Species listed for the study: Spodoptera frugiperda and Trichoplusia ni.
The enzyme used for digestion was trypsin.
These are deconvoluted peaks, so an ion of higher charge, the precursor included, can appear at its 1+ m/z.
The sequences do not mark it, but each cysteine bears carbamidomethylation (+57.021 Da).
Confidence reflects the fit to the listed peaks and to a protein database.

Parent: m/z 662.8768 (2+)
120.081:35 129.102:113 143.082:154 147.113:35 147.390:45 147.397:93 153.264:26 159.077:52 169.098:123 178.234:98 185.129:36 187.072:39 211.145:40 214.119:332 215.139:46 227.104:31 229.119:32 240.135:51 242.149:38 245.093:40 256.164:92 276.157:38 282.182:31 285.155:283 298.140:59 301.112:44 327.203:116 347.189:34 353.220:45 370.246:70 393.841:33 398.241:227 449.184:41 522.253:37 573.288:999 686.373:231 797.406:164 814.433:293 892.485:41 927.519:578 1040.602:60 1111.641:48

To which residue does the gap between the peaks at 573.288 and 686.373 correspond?
Gap 113.085: leucine or isoleucine (L/I), residue mass 113.084.

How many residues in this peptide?
Peptide length = 13 residues.

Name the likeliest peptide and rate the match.
AAAALLQIPEAEK, 99%

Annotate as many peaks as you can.
- 129.10: y1-H2O
- 143.08: b2
- 147.11: y1
- 185.13: int. AL
- 211.15: int. IP
- 214.12: b3
- 227.10: int. PE
- 242.15: int. LQ
- 256.16: int. AAL
- 276.16: y2
- 285.16: b4
- 298.14: int. PEA
- 327.20: int. AAAL
- 347.19: y3
- 370.25: a5
- 398.24: b5
- 573.29: y5
- 686.37: y6
- 797.41: y7-NH3
- 814.43: y7
- 927.52: y8
- 1040.60: y9
- 1111.64: y10